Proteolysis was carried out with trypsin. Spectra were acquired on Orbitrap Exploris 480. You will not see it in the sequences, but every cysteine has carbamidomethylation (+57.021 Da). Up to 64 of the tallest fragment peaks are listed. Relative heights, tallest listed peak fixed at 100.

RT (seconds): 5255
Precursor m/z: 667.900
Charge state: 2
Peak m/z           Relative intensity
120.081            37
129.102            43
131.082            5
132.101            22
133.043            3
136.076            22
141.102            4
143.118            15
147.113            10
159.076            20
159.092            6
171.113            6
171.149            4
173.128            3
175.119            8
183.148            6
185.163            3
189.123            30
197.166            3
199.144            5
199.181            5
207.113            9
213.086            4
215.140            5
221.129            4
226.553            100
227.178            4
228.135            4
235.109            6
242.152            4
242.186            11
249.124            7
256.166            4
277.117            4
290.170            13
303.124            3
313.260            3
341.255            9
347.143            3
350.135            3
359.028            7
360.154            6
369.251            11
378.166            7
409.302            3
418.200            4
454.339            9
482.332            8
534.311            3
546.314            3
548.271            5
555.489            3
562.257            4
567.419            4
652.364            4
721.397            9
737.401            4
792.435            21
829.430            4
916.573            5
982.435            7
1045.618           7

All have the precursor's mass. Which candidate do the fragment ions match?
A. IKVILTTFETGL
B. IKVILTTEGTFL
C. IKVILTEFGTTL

A, sequence IKVILTTFETGL.

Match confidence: 99%
Explained peaks: imm F = 120.08; y(1) = 132.10; y(2)-H2O = 171.11; y(2) = 189.12; b(2) = 242.19; y(3) = 290.17; a(3) = 313.26; b(3) = 341.26; internal TFE-H2O = 360.15; internal TFE = 378.17; b(4) = 454.34; y(5)-H2O = 548.27; b(5) = 567.42; b(8) = 916.57; b(9) = 1045.62